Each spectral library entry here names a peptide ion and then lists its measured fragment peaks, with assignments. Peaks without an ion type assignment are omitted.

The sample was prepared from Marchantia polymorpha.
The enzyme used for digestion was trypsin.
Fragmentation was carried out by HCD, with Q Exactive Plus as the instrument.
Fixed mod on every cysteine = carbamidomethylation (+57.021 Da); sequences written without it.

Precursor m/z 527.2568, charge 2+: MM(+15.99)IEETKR
104.05	28	immonium M
175.12	40	y1
279.08	35	b2
388.22	13	y6(2+)
461.74	25	y7(2+)
495.26	45	prec-CH4SO(2+)
533.30	14	y4
662.34	39	y5
775.43	100	y6
858.46	13	y7-CH4SO
Reliability: 0.90
Competing matches: M(+15.99)MIEETKR 0.10

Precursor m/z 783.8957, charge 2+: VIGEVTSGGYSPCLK
129.10	20	y1-H2O
136.08	24	immonium Y
185.16	83	a2
213.16	46	b2
270.18	17	b3
286.14	27	internal GEV
399.22	41	b4
517.28	56	y4
604.31	21	y5
640.30	32	y12-H2O(2+)
743.39	15	b8
824.39	16	y7
881.42	41	y8
968.45	45	y9
1069.50	100	y10
1168.56	39	y11
1354.63	55	y13
Reliability: 0.99

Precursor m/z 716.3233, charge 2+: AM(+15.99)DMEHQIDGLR
175.12	24	y1
219.08	8	b2
288.20	8	y2
334.11	17	b3
345.22	42	y3
419.73	6	y7(2+)
460.25	15	y4
484.25	7	y8(2+)
549.77	15	y9(2+)
573.33	11	y5
607.28	30	y10(2+)
683.38	8	y6-H2O
684.32	100	prec-CH4SO(2+)
701.39	18	y6
838.47	27	y7
967.49	14	y8
1213.55	18	y10
Reliability: 0.99

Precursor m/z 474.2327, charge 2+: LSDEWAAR
173.13	100	a2
175.12	37	y1
201.12	31	b2
246.16	7	y2
317.19	10	y3
503.27	18	y4
632.31	20	y5
747.33	43	y6
834.37	64	y7
Reliability: 0.99

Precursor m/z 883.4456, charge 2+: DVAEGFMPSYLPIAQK
120.08	12	immonium F
129.10	5	y1-H2O
147.11	10	y1
171.11	4	internal VA
187.11	21	a2
201.09	16	internal AE
215.10	31	b2
258.11	18	internal AEG
275.17	4	y2
286.14	22	b3
334.14	8	internal EGF
346.21	12	y3
348.15	5	internal PSY
405.18	5	internal AEGF
410.24	5	internal PIAQ
415.18	7	b4
461.24	9	internal PSYL
472.20	10	b5
508.79	7	y9(2+)
556.34	73	y5
591.27	11	a6
601.26	5	b6-H2O
619.27	19	b6
669.43	10	y6
750.31	5	b7
832.49	5	y7
1016.57	100	y9
1147.61	23	y10
1294.68	6	y11
1351.70	14	y12
Reliability: 0.99

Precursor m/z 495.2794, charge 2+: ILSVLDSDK
129.10	9	y1-H2O
130.09	7	y1-NH3
147.11	14	y1
199.18	85	a2
227.17	28	b2
349.17	17	y3
464.20	13	y4
577.28	22	y5
676.34	11	y6
763.38	100	y7
876.47	31	y8
Reliability: 0.99